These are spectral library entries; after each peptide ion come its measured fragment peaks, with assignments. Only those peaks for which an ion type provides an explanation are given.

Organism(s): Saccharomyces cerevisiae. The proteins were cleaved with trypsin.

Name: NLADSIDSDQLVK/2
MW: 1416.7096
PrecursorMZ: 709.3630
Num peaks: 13
129.102 14 y1-H2O
147.113 18 y1
183.112 14 internal SI-H2O
200.139 100 a2
201.124 12 internal SI
228.134 43 b2
299.173 17 b3
359.267 8 y3
804.410 24 y7
1004.523 17 y9
1119.543 31 y10
1190.575 33 y11
1191.588 37 y11+i
Match confidence: 0.99

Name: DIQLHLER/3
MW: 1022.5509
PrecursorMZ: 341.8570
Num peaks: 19
101.071 6 immonium Q
110.071 78 immonium H
158.092 9 y1-NH3
175.118 54 y1
201.123 100 a2
215.138 7 internal LE-CO
223.154 14 internal LH-CO
225.123 10 internal LE-H2O
229.117 6 b2
243.133 6 internal LE
251.150 25 internal LH
277.655 50 y4²⁺
287.135 4 y2-NH3
304.161 26 y2
389.221 12 y6-H2O²⁺
389.714 17 y6-NH3²⁺
417.245 74 y3
537.282 7 y4-NH3
554.304 52 y4
Match confidence: 0.99

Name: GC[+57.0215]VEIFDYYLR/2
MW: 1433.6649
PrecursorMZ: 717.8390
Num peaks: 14
136.075 46 immonium Y
175.118 49 y1
218.059 84 b2
288.202 16 y2
317.125 35 b3
446.171 16 b4
614.328 77 y4
729.361 26 y5
876.427 97 y6
989.510 70 y7
1100.542 18 y8-H2O
1118.553 100 y8
1217.623 38 y9
1218.624 49 y9+i
Match confidence: 0.99

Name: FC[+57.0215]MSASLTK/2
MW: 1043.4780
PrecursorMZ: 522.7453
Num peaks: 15
104.053 4 immonium M
120.080 100 immonium F
129.102 25 y1-H2O
130.086 16 y1-NH3
147.113 35 y1
230.150 7 y2-H2O
248.160 19 y2
280.112 10 a2
308.107 24 b2
377.148 8 internal MSAS
448.276 12 y4
519.313 8 y5
606.345 37 y6
737.387 62 y7
897.424 16 y8
Match confidence: 0.99